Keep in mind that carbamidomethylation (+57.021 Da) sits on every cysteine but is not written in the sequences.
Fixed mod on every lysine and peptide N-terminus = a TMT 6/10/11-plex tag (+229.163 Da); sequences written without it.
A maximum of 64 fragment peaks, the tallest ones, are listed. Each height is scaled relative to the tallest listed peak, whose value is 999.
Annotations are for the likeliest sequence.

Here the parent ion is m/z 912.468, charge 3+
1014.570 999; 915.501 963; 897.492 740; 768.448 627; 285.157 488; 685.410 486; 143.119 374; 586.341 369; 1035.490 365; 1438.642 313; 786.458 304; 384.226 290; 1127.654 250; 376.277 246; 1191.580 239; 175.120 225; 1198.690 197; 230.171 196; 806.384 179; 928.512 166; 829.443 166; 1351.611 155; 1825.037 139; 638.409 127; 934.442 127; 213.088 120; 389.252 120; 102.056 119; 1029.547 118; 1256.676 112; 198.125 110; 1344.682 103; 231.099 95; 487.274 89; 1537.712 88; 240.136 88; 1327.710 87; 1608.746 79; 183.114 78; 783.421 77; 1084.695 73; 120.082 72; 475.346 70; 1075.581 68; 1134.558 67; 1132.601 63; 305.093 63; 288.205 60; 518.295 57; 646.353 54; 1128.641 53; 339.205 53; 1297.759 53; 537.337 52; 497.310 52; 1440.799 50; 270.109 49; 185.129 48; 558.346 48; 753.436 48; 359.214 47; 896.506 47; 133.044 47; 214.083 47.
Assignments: y1 +R (175.120), y2 +L (288.205), y3 +T (389.252), y4 +E (518.295), y5 +Q (646.353), y6 +C (806.384), y7 +Q (934.442), y8 +T (1035.490), y9 +V (1134.558), y10 +G (1191.580), y11 +C (1351.611), y12 +S (1438.642), y13 +V (1537.712), y14 +A (1608.746), b1 +E (359.214), b3 +AG (487.274), b4 +V (586.341), b5 +V (685.410), b6 +T (786.458), b7 +E (915.501), b8 +V (1014.570), b9 +I (1127.654), b10 +A (1198.690), b11 +V (1297.759), b6-H2O (768.448), b7-H2O (897.492), a4 (558.346), IA internal (185.129), TE-H2O internal (213.088), TE internal (231.099), SCG internal (305.093), Imm-E (102.056), Imm-C(cam) (133.044), whole tag (230.171)
Likeliest peptide: EAGVVTEVIAVSCGVTQCQETLR, confident
Formula: C111[13C]4H196N31[15N]O40S2
Calculated monoisotopic mass: 2734.3833 Da
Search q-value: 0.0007
From protein: Electron transfer flavoprotein subunit beta (fixA, Q0KDG0)
Protein positions: 51-73
Taxon: Cupriavidus necator
Observed mass: 2734.382 Da
Order not fixed by the main ion series: A2-G3

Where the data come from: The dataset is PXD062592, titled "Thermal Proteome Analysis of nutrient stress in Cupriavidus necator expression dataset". The specimen is from Cupriavidus necator H16. Recorded for this sample: strain: H16; material: cells. Digestion enzyme: trypsin. For these measurements the instrument was Q Exactive. Multiply charged fragments may be listed at their singly charged m/z, since the data were charge-deconvoluted.